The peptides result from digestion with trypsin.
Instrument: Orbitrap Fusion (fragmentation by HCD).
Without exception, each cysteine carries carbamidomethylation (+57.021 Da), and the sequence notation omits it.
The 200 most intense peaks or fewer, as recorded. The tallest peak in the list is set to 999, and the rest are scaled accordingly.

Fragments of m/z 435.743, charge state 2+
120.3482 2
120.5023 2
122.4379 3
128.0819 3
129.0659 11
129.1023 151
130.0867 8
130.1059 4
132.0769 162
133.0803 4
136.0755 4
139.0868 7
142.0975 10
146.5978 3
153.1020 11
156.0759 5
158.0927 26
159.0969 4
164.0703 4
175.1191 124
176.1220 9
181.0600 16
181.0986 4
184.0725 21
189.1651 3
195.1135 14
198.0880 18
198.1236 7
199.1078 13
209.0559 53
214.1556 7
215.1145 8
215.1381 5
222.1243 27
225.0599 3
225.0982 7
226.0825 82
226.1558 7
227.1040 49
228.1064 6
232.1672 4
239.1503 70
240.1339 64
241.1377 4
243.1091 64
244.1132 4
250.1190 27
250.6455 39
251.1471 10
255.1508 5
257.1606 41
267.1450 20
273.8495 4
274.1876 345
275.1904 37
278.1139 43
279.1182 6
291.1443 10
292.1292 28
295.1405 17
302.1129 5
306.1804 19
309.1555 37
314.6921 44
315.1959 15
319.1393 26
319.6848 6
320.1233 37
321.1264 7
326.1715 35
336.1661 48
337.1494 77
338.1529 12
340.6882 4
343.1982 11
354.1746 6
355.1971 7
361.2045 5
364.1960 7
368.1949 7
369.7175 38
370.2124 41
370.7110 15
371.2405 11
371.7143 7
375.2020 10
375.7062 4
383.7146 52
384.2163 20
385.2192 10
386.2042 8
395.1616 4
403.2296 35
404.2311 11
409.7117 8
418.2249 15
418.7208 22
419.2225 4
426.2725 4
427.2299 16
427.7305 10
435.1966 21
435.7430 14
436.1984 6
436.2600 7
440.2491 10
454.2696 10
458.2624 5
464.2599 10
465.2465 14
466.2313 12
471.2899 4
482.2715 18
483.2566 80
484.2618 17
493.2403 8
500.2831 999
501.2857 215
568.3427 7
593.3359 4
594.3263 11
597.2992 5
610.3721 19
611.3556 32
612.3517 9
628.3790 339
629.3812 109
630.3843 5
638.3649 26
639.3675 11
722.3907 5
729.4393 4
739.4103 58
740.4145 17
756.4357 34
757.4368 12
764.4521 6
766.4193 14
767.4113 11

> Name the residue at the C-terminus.
Arginine [R].

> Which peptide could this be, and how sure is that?
NQKPEVR, 99%

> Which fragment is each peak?
y1-NH3 (158.0927), y1-NH3 isotope (159.0969), y1 (175.1191), y1 isotope (176.1220), int(PE-CO) (199.1078), a2 (215.1145), b2-H2O (225.0982), b2-NH3 (226.0825), int(KP) (226.1558), int(PE) (227.1040), int(PE) isotope (228.1064), b2 (243.1091), b2 isotope (244.1132), y4++ (250.6455), y4++ isotope (251.1471), y2-NH3 (257.1606), y2 (274.1876), y2 isotope (275.1904), y5-NH3++ (306.1804), y5++ (314.6921), y5++ isotope (315.1959), int(PEV) (326.1715), b3-NH3 (354.1746), int(KPE) (355.1971), y6-H2O++ (369.7175), y6-NH3++ (370.2124), y6-NH3++ isotope (370.7110), y3-H2O (385.2192), y3-NH3 (386.2042), y3 (403.2296), y3 isotope (404.2311), p-NH3++ (427.2299), p-NH3++ isotope (427.7305), p++ (435.7430), int(KPEV) (454.2696), y4-H2O (482.2715), y4-NH3 (483.2566), y4-NH3 isotope (484.2618), y4 (500.2831), y4 isotope (501.2857), b5 (597.2992), y5-H2O (610.3721), y5-NH3 (611.3556), y5 (628.3790), y5 isotope (629.3812), y5 2nd isotope (630.3843), y6-NH3 (739.4103), y6-NH3 isotope (740.4145), y6 (756.4357), y6 isotope (757.4368)

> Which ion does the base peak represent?
For m/z 500.2831, the assignment is y4: the last 4 residues (PEVR), charge 1+.

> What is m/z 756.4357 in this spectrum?
The peak at m/z 756.4357 belongs to y6, i.e. the last 6 residues (QKPEVR), charge 1+.

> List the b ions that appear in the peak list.
b2 and b5.

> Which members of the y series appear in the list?
y1, y2, y3, y4, y5 and y6.